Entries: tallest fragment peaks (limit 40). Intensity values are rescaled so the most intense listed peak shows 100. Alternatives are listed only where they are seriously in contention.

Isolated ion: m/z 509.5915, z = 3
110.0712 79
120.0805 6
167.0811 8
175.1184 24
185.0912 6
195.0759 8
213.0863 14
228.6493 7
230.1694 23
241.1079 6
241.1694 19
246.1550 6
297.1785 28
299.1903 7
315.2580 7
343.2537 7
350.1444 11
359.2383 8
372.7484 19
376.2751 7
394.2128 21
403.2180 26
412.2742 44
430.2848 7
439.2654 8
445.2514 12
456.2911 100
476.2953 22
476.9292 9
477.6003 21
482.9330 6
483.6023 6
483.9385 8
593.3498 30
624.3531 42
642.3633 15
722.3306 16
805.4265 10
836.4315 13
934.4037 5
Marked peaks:
175.1184 y1 +R
246.1550 y2 +A
359.2383 y3 +L
456.2911 y4 +P
228.6493 y4(2+)
593.3498 y5 +H
297.1785 y5(2+)
805.4265 y7 +PD
403.2180 y7(2+)
343.2537 b1 +[TMT6plex]-L
722.3306 b4 +S[Phospho]PD
934.4037 b6 +PD
439.2654 y4-17
394.2128 y7-18(2+)
412.2742 b2-98
624.3531 b4-98
836.4315 b6-98
315.2580 a1
476.9292 prec-98(3+)
185.0912 int. PD-28
213.0863 int. PD
350.1444 int. PDH
110.0712 H immonium
230.1694 cleaved tag
Assignment: [TMT6plex]-LS[Phospho]PDPDHPLAR, very strong, 99%
Explained intensity: 76%; Bonds covered: 7 of 10; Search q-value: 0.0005; Species: Danio rerio; Precursor neutral mass: 1525.753 Da; Order not fixed by the main ion series: S2-D4, P5-D6

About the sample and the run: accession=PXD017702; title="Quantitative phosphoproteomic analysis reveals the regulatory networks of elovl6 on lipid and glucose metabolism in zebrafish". The sample was sourced from Danio rerio. Sample conditions: material: liver; extract: IMAC phosphopeptide enrichment; tmt mix: wild type and elovl6 knockout livers. Digestion enzyme: trypsin. Acquired on Q Exactive Plus with HCD.